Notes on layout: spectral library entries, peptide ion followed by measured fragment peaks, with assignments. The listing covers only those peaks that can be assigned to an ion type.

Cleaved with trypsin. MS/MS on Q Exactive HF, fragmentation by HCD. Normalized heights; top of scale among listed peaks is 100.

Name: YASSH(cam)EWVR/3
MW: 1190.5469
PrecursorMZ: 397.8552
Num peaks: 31
102.055 2 imm. E
112.087 2 imm. R-NH3
131.081 3 int(AS-CO)
136.075 100 imm. Y
158.092 5 y1-NH3
159.076 1 int(AS)
159.091 1 imm. W
175.118 21 y1
207.112 12 a2
235.106 2 b2
254.124 2 int(SH(cam)-CO)
257.159 2 y2-NH3
274.186 3 y2
282.119 4 int(SH(cam))
324.127 2 int(H(cam)E)
351.139 1 int(SSH(cam)-H2O)
369.150 1 int(SSH(cam))
392.197 19 y5^2
426.707 3 y6-H2O^2
435.713 9 y6^2
440.188 1 int(ASSH(cam))
460.266 9 y3
470.226 2 y7-H2O^2
479.226 9 y7^2
498.193 1 int(SSH(cam)E)
505.740 3 y8-H2O^2
514.747 9 y8^2
571.298 1 y4-H2O
589.307 17 y4
783.391 4 y5
870.420 3 y6
Reliability: 0.90

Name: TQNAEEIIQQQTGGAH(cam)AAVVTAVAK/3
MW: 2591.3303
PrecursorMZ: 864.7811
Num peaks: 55
101.071 18 imm. Q
102.055 6 imm. E
129.065 7 int(GA)
129.102 23 y1-H2O
130.086 10 y1-NH3
147.112 24 y1
158.092 8 int(NA-CO)
186.087 27 int(NA)
200.138 8 y2-H2O
201.086 8 int(AE)
202.118 8 a2
212.102 11 b2-H2O
213.086 14 b2-NH3
215.138 6 int(EI-CO)
218.149 39 y2
230.112 100 b2
241.080 6 int(EE-H2O)
242.149 18 int(IQ)
243.107 6 int(QN)
243.133 7 int(EI)
257.123 13 int(QQ)
259.091 13 int(EE)
297.117 9 int(NAE-H2O)
315.128 16 int(NAE)
317.217 16 y3
327.128 10 b3-NH3
330.128 9 int(AEE)
344.155 27 b3
372.175 10 int(EEI)
388.254 10 y4
398.163 7 b4-NH3
415.190 16 b4
444.169 20 int(NAEE)
489.300 18 y5
588.368 13 y6
655.359 7 y14^2
673.271 7 b6
710.877 9 y15-NH3^2
758.479 9 y8
774.908 17 y16-NH3^2
783.420 10 y16^2
829.512 12 y9
838.442 6 y17-H2O^2
838.939 21 y17-NH3^2
847.451 17 y17^2
903.991 20 y18^2
904.490 24 y18^2+i
960.530 8 y19^2
1023.586 12 y10
1025.058 8 y20^2
1089.569 8 y21^2
1208.672 13 y13
1309.717 14 y14
1437.768 7 y15
1565.824 6 y16
Reliability: 0.90